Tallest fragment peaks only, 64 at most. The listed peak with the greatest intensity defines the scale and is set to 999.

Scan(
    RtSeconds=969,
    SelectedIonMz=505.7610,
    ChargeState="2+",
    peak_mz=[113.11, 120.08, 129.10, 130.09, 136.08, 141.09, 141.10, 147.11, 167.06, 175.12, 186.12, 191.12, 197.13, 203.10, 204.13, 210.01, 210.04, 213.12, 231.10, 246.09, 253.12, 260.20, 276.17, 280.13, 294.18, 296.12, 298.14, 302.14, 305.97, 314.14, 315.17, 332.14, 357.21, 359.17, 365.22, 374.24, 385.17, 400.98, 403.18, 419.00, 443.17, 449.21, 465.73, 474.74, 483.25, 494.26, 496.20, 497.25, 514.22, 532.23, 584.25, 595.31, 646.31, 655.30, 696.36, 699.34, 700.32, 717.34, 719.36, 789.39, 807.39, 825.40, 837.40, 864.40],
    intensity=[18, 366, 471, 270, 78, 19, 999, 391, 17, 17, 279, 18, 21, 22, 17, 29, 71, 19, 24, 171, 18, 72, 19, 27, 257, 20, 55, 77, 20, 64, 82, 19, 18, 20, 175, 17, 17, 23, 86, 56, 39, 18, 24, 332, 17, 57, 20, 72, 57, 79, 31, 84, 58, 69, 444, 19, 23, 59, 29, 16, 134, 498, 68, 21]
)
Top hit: K(+57.02)ETTEAFK - 0.50; (+57.02)-KETTEAFK - 0.40
Fragment matches (first sequence):
immonium F	120.08
y1-H2O	129.10
y1-NH3	130.09
y1	147.11
int. TT	203.10
int. ET	231.10
y2-H2O	276.17
y2	294.18
b2-NH3	298.14
int. TEA	302.14
int. ETT-H2O	314.14
b2	315.17
int. ETT	332.14
b6(2+)	359.17
y3	365.22
int. TTEA	403.18
int. TEAF	449.21
y4	494.26
prec-NH3(2+)	497.25
y5	595.31
b5	646.31
y6	696.36
b6-H2O	699.34
b6-NH3	700.32
b6	717.34
y7-H2O	807.39
y7	825.40
b7	864.40

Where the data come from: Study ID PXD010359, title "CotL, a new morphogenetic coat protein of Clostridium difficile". Sample origin: Clostridioides difficile 630. Conditions of this sample: strain: 630; material: spores; extract: total spore proteins, urea 8 M. Proteolysis: trypsin. Fragmentation was carried out by HCD, with Q Exactive HF as the instrument.